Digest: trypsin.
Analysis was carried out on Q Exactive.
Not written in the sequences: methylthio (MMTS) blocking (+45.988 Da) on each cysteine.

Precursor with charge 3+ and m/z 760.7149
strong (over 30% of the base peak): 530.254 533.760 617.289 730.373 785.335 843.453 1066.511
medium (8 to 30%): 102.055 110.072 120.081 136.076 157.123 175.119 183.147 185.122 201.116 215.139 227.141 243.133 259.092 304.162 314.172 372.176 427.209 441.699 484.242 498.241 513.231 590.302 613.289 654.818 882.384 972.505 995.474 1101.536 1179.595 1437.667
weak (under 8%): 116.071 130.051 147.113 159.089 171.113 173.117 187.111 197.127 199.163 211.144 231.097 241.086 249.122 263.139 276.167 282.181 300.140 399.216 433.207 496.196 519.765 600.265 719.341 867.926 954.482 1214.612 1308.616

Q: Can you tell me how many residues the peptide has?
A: Peptide length = 20 residues.

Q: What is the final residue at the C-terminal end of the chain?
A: The residue is arginine (R).

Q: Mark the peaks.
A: imm E (102.055), imm H (110.072), imm F (120.081), imm W (159.089), y1 (175.119), PL internal (211.144), LE-CO internal (215.139), EE-CO internal (231.097), LE internal (243.133), EE internal (259.092), PLA internal (282.181), y5-H2O++ (300.140), y2 (304.162), ALE internal (314.172), LEE internal (372.176), a4 (399.216), b4 (427.209), y3 (433.207), b8++ (441.699), HWGD internal (496.196), b9++ (498.241), y4-NH3 (513.231), y4 (530.254), b10++ (533.760), b11++ (590.302), y5-NH3 (600.265), b5 (613.289), y5 (617.289), b12++ (654.818), b13++ (719.341), y6 (730.373), b7 (785.335), y7 (843.453), b8 (882.384), y8-H2O (954.482), y8 (972.505), b9 (995.474), b10 (1066.511), y9 (1101.536), b11 (1179.595), b13 (1437.667)

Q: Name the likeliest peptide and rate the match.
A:
1. AAFHWGDPLALEELLSPEER (almost certain)